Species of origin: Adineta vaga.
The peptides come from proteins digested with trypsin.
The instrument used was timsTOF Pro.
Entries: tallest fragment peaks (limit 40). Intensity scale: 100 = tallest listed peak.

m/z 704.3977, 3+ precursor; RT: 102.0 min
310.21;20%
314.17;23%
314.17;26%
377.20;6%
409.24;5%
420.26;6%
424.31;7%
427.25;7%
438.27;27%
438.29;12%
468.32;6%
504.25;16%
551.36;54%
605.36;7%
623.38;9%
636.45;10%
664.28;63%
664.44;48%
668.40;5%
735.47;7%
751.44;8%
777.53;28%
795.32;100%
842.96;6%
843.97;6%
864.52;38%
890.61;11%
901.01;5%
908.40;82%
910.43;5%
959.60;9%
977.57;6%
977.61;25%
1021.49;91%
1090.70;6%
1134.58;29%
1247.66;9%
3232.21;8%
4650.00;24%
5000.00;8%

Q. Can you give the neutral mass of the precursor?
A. Subtract 1.00728 from the m/z and multiply the result by 3: 2110.171 Da.

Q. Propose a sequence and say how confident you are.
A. {"EALLPVLQLLILMC[Carbamidomethyl]QSNR": "very strong, 99%"}

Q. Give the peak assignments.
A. y4 (504.25), y5 +C[Carbamidomethyl] (664.28), y6 +M (795.32), y7 +L (908.40), y8 +I (1021.49), y9 +L (1134.58), y10 +L (1247.66), y14²⁺ (842.96), b3 +EAL (314.17), b4 +L (427.25), b6 +PV (623.38), b8 +LQ (864.52), b9 +L (977.61), b10 +L (1090.70), b4-H2O (409.24), b6-H2O (605.36), b9-H2O (959.60), internal LPV (310.21), internal PVLQ (438.27), internal LQLL (468.32), internal PVLQL (551.36), internal PVLQLL (664.44)

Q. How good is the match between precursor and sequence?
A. The error is +3.3 ppm, given a calculated m/z of 704.3954.